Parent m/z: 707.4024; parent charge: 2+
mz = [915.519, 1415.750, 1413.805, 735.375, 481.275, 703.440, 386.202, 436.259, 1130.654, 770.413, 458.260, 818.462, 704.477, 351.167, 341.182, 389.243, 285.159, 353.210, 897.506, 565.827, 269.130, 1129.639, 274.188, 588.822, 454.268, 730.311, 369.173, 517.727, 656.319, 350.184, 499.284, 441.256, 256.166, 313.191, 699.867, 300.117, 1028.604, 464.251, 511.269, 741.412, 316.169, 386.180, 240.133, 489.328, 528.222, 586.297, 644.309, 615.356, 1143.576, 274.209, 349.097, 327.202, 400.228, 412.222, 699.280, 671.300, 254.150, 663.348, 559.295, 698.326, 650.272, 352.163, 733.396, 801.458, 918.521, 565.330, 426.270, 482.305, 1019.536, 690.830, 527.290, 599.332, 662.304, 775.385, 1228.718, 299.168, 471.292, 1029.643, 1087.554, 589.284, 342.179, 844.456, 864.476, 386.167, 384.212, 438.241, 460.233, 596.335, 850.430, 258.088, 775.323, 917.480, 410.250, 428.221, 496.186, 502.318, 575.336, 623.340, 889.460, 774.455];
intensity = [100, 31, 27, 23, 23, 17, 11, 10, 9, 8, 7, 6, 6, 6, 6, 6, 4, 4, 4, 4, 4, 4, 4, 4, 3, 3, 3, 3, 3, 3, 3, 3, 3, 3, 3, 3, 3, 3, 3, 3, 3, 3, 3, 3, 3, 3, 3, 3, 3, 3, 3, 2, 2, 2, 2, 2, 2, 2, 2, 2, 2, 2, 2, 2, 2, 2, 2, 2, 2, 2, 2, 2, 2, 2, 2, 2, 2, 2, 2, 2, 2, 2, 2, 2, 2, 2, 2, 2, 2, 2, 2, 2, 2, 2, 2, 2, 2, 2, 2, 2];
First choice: ANVTIPN[+0.9840]SKVELK
Conf.: firm
Molecular formula: C62H108N16O21; Monoisotopic mass: 1412.7875 Da; Mass error: +1.9 ppm; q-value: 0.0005; Source protein: Uncharacterized protein (BruAb1_1666, Q57BJ9); Location: 333-345; Protein's organism: Brucella abortus; Observed mass: 1412.790 Da; Order not shown by the fragments: A1-N2, S8-V10, E11-K13
Identified fragments: 285.16 [b3]; 369.17 [b4-NH3]; 386.20 [b4]; 389.24 [y3]; 458.26 [y8++]; 471.29 [a5]; 481.28 [b5-H2O]; 499.28 [b5]; 565.33 [y10++]; 596.34 [b6]; 703.44 [y6]; 818.46 [y7]; 897.51 [y8-H2O]; 915.52 [y8]; 1028.60 [y9]; 1129.64 [y10]; 1228.72 [y11]; 1413.81 [prec]

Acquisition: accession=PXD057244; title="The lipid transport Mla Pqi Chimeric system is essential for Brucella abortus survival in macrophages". Organism of origin: Brucella abortus. Peptides were produced with trypsin as the protease. Acquisition instrument: timsTOF Pro.